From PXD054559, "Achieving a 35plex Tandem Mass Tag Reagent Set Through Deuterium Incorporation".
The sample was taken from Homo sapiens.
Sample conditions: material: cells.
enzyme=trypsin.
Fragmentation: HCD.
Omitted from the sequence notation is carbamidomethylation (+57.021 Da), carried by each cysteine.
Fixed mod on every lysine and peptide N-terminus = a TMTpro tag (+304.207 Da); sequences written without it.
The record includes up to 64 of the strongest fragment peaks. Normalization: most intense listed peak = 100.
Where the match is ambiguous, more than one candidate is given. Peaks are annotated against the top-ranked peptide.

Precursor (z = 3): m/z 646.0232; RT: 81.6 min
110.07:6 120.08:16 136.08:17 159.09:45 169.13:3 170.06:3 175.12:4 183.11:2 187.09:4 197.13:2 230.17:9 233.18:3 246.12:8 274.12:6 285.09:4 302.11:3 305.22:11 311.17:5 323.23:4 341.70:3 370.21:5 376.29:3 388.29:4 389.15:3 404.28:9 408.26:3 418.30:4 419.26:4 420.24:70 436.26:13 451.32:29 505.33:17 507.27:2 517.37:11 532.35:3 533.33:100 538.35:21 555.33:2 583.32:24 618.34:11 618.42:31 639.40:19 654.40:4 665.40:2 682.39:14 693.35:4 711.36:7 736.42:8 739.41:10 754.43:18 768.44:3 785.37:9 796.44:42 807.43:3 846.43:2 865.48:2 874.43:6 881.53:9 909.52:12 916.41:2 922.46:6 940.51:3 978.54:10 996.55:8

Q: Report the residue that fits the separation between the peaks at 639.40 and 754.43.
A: The difference is 115.03, which corresponds to aspartate (D), residue mass 115.03.

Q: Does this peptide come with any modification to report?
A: No, nothing to report.

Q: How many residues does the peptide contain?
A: It contains 12 residues.

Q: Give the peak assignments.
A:
| m/z | ion |
|---|---|
| 451.32 | y1 +K |
| 538.35 | y2 +S |
| 639.40 | y3 +T |
| 754.43 | y4 +D |
| 940.51 | y5 +W |
| 436.26 | b1 +M |
| 583.32 | b2 +F |
| 682.39 | b3 +V |
| 739.41 | b4 +G |
| 796.44 | b5 +G |
| 909.52 | b6 +L |
| 996.55 | b7 +S |
| 736.42 | y4-H2O |
| 978.54 | b7-H2O |
| 408.26 | a1 |
| 555.33 | a2 |
| 654.40 | a3 |
| 768.44 | a5 |
| 881.53 | a6 |
| 246.12 | internal SW-CO |
| 274.12 | internal SW |
| 302.11 | internal WD |
| 389.15 | internal SWD |
| 120.08 | F immonium |
| 159.09 | W immonium |
| 305.22 | intact tag |

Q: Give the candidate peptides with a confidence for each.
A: MFVGGLSWDTSK
Match confidence: 99%